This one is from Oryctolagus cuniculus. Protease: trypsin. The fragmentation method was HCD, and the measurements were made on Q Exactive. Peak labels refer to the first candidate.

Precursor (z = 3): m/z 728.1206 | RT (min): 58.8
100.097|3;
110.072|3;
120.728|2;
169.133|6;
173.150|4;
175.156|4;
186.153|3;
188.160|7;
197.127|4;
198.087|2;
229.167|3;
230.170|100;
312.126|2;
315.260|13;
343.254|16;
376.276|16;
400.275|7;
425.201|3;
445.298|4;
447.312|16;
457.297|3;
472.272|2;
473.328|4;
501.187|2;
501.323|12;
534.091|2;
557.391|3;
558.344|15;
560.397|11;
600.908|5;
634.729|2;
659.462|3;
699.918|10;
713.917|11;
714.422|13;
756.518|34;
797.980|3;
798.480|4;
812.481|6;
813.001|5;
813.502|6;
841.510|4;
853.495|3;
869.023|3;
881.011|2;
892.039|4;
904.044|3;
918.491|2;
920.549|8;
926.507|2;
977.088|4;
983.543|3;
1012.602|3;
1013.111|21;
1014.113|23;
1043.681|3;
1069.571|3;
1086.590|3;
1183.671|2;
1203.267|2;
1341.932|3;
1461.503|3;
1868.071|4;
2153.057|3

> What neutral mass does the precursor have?
The neutral mass is 2181.340 Da, from (m/z − 1.00728) × 3.

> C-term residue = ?
It is lysine (K).

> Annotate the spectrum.
y1 (376.276) | y2 (447.312) | y3 (560.397) | y4 (659.462) | y5 (756.518) | y6^2+ (557.391) | y7^2+ (600.908) | y11^2+ (813.001) | y12^2+ (841.510) | y13^2+ (892.039) | y14^2+ (920.549) | b1 (343.254) | b2 (400.275) | b3 (501.323) | b4 (558.344) | b7 (853.495) | b9 (1069.571) | b10^2+ (713.917) | b14^2+ (904.044) | a1 (315.260) | a3 (473.328) | internal PV-28 (169.133) | internal PV (197.127) | internal PPTE (425.201) | internal SK[TMT6plex] (445.298) | cleaved tag (230.170) | b10^2+ 13C (714.422) | y11^2+ 13C (813.502)

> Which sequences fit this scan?
[TMT6plex]-IGTGPPTESK[TMT6plex]PVIAK[TMT6plex]
How sure: 99%
Other candidates: none

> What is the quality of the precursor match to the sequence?
theoretical_mz=728.1187; error=+2.7 ppm.